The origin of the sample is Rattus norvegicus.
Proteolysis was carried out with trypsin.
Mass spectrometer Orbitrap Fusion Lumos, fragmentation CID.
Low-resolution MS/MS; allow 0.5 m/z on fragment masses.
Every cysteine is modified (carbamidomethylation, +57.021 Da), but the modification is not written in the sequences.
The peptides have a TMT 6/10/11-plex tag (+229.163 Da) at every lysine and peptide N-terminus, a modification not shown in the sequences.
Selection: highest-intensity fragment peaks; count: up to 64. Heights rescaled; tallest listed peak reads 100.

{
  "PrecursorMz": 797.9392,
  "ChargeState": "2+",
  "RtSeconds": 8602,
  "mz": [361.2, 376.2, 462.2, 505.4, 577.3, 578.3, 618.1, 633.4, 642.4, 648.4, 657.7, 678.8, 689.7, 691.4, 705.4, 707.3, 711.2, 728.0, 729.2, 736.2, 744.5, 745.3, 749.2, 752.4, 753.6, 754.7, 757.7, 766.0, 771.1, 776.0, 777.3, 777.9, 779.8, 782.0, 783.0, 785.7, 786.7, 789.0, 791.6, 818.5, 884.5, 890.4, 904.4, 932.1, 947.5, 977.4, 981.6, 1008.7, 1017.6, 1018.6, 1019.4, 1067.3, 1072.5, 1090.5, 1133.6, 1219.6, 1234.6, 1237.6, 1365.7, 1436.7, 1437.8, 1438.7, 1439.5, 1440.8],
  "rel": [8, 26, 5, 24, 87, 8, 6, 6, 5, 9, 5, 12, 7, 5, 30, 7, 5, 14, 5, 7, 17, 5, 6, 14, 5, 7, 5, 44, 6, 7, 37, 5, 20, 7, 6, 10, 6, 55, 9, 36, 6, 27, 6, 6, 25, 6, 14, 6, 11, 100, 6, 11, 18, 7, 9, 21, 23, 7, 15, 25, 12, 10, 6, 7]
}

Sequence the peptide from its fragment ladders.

The 2+ precursor ion, m/z 797.9392, has neutral mass 1593.864 Da.

y ladder, starting at 19.018 for water plus a proton, read from the C-terminus:
y1 376.2: +357.2 = K(+229.16)
y2 505.4: +129.2 = E
y4 705.4: +200.0 = a gap (could be A + E, or L/I + S, or T + V, in either order)
y5 818.5: +113.1 = L/I
y6 947.5: +129.0 = E
y7 1018.6: +71.1 = A
y8 1133.6: +115.0 = D
y9 1234.6: +101.0 = T
From the last y ion to the intact peptide (MH+): 360.3 = M with the terminal +229.16

b-ion ladder, read starting at the N-terminus, from a single proton (1.007):
b1 361.2: +360.2 = M with the terminal +229.16
b2 462.2: +101.0 = T
b3 577.3: +115.1 = D
b4 648.4: +71.1 = A
b5 777.3: +128.9 = E
b6 890.4: +113.1 = L/I
b7 977.4: +87.0 = S
b8 1090.5: +113.1 = L/I
b9 1219.6: +129.1 = E
Last b -> MH+ - H2O (whole peptide): 357.3 = K(+229.16)

The matching sequence is MTDAELSIEK, which has a calculated mass of 1593.869 Da. The steps do not tell L from I, so the letters chosen there are not shown by the ladders.

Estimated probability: 99%
Fragment ions: b(1) (361.2) | y(1) (376.2) | b(2) (462.2) | y(2) (505.4) | b(3) (577.3) | b(3) isotope (578.3) | b(4) (648.4) | y(4) (705.4) | b(5) (777.3) | prec-H2O++ (789.0) | y(5) (818.5) | b(6) (890.4) | y(6) (947.5) | b(7) (977.4) | y(7) (1018.6) | b(8)-H2O (1072.5) | b(8) (1090.5) | y(8) (1133.6) | b(9) (1219.6) | y(9) (1234.6)